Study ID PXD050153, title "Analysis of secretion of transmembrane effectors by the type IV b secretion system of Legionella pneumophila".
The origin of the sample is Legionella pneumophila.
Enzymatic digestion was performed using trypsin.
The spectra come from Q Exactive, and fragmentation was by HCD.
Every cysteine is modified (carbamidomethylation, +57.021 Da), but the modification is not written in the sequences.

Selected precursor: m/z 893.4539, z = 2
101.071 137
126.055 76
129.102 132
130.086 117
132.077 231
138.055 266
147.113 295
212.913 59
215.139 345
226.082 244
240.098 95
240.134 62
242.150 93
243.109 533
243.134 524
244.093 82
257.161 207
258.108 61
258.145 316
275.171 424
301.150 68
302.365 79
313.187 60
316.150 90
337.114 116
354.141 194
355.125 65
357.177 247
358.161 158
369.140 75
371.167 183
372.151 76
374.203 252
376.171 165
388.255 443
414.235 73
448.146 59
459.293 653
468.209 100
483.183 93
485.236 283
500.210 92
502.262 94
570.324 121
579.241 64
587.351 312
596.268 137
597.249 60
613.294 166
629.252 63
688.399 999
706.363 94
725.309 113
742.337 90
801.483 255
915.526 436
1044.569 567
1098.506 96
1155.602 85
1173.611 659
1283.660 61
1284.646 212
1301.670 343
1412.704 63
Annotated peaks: {"y1 +K": 147.11, "y2 +Q": 275.17, "y3 +L": 388.26, "y4 +A": 459.29, "y5 +Q": 587.35, "y6 +T": 688.40, "y7 +I": 801.48, "y8 +N": 915.53, "y9 +E": 1044.57, "y10 +E": 1173.61, "y11 +Q": 1301.67, "b2 +LE": 243.13, "b3 +N": 357.18, "b4 +Q": 485.24, "b5 +Q": 613.29, "b6 +E": 742.34, "b9 +ENI": 1098.51, "y1-H2O": 129.10, "y1-NH3": 130.09, "y2-H2O": 257.16, "y2-NH3": 258.15, "y5-NH3": 570.32, "y10-H2O": 1155.60, "y11-H2O": 1283.66, "y11-NH3": 1284.65, "y12-NH3": 1412.70, "y12-H2O^2": 706.36, "b4-NH3": 468.21, "b5-NH3": 596.27, "b6-NH3": 725.31, "a2": 215.14, "internal EN-H2O": 226.08, "internal QE-H2O": 240.10, "internal LQ": 242.15, "internal NQ": 243.11, "internal EN": 244.09, "internal QE": 258.11, "internal TQA": 301.15, "internal QAL": 313.19, "internal ENQ-H2O": 354.14, "internal NQQ": 371.17, "internal ENQ": 372.15, "internal ITQA": 414.24, "internal ENQQ": 500.21, "imm(Q)": 101.07}
ID: LENQQEENITQALQK
ID confidence: firm
Molecular formula: C74H124N22O29
Matched intensity: 84%
Bond coverage: 13 of 14
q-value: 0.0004
Organism: Legionella pneumophila
Residues whose order the peaks leave open: L1-E2